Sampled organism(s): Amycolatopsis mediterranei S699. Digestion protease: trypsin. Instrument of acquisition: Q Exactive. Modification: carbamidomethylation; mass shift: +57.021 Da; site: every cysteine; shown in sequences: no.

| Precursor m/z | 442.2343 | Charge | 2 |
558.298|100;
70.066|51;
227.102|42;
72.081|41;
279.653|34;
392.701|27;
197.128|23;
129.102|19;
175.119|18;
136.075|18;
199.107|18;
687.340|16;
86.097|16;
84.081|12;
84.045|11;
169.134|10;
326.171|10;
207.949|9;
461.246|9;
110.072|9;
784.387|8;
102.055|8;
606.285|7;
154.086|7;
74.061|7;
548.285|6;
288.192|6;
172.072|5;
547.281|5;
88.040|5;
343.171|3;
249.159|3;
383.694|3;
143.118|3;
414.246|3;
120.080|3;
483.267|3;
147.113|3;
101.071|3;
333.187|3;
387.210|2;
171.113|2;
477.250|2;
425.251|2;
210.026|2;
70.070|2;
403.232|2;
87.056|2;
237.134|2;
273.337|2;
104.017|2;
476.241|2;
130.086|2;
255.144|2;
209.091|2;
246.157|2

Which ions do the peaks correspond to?
imm(P) 70.066
imm(V) 72.081
imm(E-H2O) 84.045
imm(E) 102.055
a2 169.134
b2 197.128
int PE-CO 199.107
int PE-H2O 209.091
int PE 227.102
y2 246.157
y6++ 279.653
b3 326.171
y3 333.187
y8-H2O++ 383.694
y8++ 392.701
y5 461.246
y6 558.298
y7 687.340
y8 784.387

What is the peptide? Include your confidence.
VPEPGASRA (confident)